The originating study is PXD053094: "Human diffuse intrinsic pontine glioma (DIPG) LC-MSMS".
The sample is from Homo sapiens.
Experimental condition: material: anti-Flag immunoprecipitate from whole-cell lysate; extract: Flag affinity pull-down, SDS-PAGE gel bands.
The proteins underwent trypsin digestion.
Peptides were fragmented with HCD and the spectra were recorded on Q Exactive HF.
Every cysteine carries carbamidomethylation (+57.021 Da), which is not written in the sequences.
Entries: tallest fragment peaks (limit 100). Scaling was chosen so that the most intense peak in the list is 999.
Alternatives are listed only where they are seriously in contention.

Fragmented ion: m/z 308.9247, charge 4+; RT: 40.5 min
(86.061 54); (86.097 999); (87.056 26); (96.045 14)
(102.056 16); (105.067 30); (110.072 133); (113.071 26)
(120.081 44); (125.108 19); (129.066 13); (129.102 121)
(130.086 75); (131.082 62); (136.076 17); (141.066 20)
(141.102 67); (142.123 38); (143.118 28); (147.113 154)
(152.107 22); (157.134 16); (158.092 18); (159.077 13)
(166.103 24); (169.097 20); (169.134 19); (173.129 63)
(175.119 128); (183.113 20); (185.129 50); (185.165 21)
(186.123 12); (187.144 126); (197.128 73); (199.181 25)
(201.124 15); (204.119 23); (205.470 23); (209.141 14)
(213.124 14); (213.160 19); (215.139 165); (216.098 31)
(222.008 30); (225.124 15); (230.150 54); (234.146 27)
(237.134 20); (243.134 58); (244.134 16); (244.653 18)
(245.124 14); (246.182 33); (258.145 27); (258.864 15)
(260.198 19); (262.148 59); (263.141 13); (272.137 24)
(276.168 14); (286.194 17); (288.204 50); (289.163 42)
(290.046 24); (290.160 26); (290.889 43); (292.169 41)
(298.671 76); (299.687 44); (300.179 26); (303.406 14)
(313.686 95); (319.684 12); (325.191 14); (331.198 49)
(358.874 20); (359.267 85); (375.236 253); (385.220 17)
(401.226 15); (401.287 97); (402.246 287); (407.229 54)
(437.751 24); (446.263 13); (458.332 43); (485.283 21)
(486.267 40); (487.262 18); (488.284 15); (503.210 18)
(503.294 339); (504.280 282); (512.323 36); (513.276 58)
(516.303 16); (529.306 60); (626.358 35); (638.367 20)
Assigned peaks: {"y1": 147.113, "y2": 234.146, "y3": 331.198, "y3++": 166.103, "y6": 638.367, "y6++": 319.684, "y8++": 437.751, "y8+++": 292.169, "y9+++": 325.191, "y10+++": 358.874, "b2": 159.077, "y1-H2O": 129.102, "y1-NH3": 130.086, "b2-H2O": 141.066, "a2": 131.082, "imm(L/I)": 86.097, "imm(H)": 110.072}
Candidate sequences:
* GTTVHVGIHPSK | 55%
Precursor neutral mass: 1231.670 Da